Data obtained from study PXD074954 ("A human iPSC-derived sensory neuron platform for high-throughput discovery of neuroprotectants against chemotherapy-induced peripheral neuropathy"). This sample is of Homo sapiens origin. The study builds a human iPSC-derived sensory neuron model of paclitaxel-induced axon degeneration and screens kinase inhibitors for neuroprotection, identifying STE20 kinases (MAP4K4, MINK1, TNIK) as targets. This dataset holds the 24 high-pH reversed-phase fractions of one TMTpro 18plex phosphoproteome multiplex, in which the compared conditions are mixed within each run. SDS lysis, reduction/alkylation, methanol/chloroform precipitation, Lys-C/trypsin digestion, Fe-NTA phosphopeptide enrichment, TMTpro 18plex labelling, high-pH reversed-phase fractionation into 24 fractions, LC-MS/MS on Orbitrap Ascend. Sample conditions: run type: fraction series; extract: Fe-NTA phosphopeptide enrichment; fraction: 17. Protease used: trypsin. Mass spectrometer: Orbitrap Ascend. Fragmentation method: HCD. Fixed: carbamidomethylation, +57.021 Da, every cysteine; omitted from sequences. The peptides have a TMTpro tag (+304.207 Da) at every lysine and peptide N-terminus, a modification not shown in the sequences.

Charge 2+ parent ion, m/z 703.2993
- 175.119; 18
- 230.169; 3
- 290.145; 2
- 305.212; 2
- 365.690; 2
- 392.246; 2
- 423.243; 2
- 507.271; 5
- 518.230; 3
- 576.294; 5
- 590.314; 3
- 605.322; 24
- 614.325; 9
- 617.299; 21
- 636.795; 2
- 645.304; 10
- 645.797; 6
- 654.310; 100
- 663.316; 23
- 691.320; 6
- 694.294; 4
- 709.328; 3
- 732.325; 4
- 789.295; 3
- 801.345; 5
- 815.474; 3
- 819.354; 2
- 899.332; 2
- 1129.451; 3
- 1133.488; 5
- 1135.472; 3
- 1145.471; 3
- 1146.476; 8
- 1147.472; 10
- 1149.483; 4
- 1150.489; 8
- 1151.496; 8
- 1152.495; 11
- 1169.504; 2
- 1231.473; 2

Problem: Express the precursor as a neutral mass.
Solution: That works out to 1404.584 Da: (m/z − 1.00728) × 2.

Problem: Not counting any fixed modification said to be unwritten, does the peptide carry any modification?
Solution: Yes, namely phosphorylation on S3.

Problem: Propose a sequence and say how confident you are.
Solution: SDS[Phospho]DVNNDR
ID confidence: 0.99

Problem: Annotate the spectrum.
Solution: 175.12 (y1+), 290.15 (y2+), 518.23 (y4+), 617.30 (y5+), 732.33 (y6+), 899.33 (y7+), 392.25 (b1+), 507.27 (b2+), 789.30 (b4+), 1231.47 (b8+), 801.35 (y7-H3PO4+), 576.29 (b3-H3PO4+), 691.32 (b4-H3PO4+), 654.31 (precursor-H3PO4++), 694.29 (precursor-H2O++), 305.21 (tag ion)

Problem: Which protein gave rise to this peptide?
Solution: Ubiquitin carboxyl-terminal hydrolase 47 (USP47, Q96K76), residues 944 to 952.

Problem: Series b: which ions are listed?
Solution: b1, b2, b4 and b8.